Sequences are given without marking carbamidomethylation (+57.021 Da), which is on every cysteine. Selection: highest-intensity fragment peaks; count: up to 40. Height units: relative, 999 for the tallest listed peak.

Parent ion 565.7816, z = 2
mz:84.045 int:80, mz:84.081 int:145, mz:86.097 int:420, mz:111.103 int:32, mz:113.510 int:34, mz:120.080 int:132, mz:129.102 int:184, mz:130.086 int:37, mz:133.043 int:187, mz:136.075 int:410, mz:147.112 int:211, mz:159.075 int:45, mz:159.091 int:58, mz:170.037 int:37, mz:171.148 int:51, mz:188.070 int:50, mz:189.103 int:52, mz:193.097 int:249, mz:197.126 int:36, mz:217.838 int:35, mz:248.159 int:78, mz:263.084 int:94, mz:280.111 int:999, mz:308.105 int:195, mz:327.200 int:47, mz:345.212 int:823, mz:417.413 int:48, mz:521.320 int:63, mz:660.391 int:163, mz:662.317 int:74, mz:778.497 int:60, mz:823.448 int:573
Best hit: CFYTTLPTK
Est. probability: 0.99
Other possibilities: -
PTMs: only the fixed ones
Elemental formula: C52H79N11O15S
Matched intensity: 81%
Bond coverage: 5 of 8
Protein match: EGF-like domain-containing protein (GSPATT00008532001, A0CMN6)
Protein positions: 442-450
Precursor neutral mass: 1129.549 Da
Order taken from the database: C1-F2, T4-L6
Labelled peaks:
m/z 84.081: imm K-NH3
m/z 86.097: imm L/I
m/z 120.080: imm F
m/z 129.102: y1-H2O
m/z 130.086: y1-NH3
m/z 133.043: a1
m/z 136.075: imm Y
m/z 147.112: y1
m/z 248.159: y2
m/z 280.111: a2
m/z 308.105: b2
m/z 327.200: y3-H2O
m/z 345.212: y3
m/z 660.391: y6
m/z 823.448: y7

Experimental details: The sample comes from Paramecium tetraurelia. Proteolysis: trypsin. The mass spectrometer was timsTOF Pro 2.